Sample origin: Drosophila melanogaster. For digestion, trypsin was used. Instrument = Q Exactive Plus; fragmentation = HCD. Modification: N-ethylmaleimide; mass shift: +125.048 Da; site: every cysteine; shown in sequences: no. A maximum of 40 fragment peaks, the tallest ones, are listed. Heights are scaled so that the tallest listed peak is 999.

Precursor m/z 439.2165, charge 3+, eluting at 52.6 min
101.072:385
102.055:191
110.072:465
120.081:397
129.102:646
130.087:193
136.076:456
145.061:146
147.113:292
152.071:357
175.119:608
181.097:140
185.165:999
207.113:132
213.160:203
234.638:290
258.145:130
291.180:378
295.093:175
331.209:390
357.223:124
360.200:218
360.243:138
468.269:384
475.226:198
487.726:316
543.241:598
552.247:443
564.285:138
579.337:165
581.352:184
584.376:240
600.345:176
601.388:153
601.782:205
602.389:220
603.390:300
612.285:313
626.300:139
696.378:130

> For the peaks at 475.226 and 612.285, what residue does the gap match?
Here the gap is 137.059, a match for histidine (H) with its residue mass of 137.059.

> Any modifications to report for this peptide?
No modification to report.

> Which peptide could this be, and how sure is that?
LVESFQHDGQR
How sure: near certain, 99%

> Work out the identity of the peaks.
y1 = 175.119 | y3 = 360.200 | y4 = 475.226 | y5 = 612.285 | y8²⁺ = 487.726 | y9²⁺ = 552.247 | y10²⁺ = 601.782 | b2 = 213.160 | y9-H2O²⁺ = 543.241 | a2 = 185.165 | imm. Q = 101.072 | imm. E = 102.055 | imm. H = 110.072 | imm. F = 120.081

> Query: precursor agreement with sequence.
Theory gives m/z 439.2178; the error is then -3.0 ppm.